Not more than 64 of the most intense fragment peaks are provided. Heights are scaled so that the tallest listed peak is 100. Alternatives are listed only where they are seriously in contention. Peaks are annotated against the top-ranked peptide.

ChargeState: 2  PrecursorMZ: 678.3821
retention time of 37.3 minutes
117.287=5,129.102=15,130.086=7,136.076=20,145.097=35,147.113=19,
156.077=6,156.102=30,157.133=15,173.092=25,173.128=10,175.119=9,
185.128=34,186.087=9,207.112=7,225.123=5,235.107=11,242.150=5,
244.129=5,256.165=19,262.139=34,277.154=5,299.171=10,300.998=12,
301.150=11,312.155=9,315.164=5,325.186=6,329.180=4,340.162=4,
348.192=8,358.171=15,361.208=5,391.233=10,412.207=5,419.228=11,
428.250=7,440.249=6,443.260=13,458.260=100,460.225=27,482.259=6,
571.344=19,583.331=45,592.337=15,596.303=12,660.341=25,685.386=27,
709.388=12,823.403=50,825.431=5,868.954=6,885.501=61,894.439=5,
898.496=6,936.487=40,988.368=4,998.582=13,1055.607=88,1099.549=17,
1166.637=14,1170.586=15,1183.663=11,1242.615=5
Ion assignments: 129.102 -> y1-H2O+ | 130.086 -> y1-NH3+ | 145.097 -> a2+ | 147.113 -> y1+ | 173.092 -> b2+ | 186.087 -> int. QG | 244.129 -> y2-H2O+ | 262.139 -> y2+ | 299.171 -> int. QGI | 301.150 -> b3+ | 312.155 -> int. PVD | 315.164 -> int. K[Lactyl]N | 325.186 -> int. NLP | 340.162 -> b4-H2O+ | 358.171 -> b4+ | 361.208 -> y3+ | 428.250 -> int. IK[Lactyl]N | 440.249 -> y4-H2O+ | 443.260 -> y7++ | 458.260 -> y4+ | 571.344 -> y5+ | 583.331 -> y10-H2O++ | 592.337 -> y10++ | 685.386 -> y6+ | 885.501 -> y7+ | 898.496 -> b8+ | 998.582 -> y8+ | 1055.607 -> y9+ | 1166.637 -> y10-NH3+ | 1183.663 -> y10+
Putative peptide: TAQGIK[Lactyl]NLPVDK - 0.90
Mods: lactylation on K6
Monoisotopic mass: 1354.7456 Da
Explained intensity: 58%
Bonds covered: 10 of 11
Neutral mass: 1354.750 Da
Stretches of unproven order: T1-A2

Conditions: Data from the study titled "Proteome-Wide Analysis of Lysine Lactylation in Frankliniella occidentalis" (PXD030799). Species: Frankliniella sp. BIOUG14947-G11. Experimental condition: material: whole insect; extract: anti-lactyllysine immunoaffinity enrichment. Protease used: trypsin. For these measurements the instrument was Q Exactive HF and fragmentation was done by HCD.